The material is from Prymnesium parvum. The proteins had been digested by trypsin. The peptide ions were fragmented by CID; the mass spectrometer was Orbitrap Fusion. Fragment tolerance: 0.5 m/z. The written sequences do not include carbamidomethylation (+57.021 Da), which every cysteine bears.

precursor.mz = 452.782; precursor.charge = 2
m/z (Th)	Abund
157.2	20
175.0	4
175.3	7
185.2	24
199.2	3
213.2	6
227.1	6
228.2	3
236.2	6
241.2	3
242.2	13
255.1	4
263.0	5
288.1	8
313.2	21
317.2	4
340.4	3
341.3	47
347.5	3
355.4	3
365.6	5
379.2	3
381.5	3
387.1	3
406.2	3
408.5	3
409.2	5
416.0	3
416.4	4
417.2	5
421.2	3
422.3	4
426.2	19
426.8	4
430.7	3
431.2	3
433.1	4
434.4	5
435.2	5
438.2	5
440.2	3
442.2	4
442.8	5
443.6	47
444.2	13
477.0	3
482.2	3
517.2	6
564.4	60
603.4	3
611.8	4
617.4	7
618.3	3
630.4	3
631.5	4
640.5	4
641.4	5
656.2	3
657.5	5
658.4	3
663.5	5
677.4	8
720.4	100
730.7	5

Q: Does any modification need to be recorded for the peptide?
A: No, there is none to report.

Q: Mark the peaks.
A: 157.2 a2 or y1-18; 185.2 b2; 242.2 b3; 313.2 a4; 341.3 b4; 426.2 a5; 443.6 precursor-18(2+); 564.4 y4; 617.4 b6; 618.3 b6 M+1; 663.5 y5; 720.4 y6

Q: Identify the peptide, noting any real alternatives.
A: ALGVLYLR (99%)

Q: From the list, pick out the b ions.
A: b2, b3, b4 and b6.

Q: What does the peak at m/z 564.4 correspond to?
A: At m/z 564.4 the ion is y4, which denotes the last 4 residues (LYLR), charge 1+.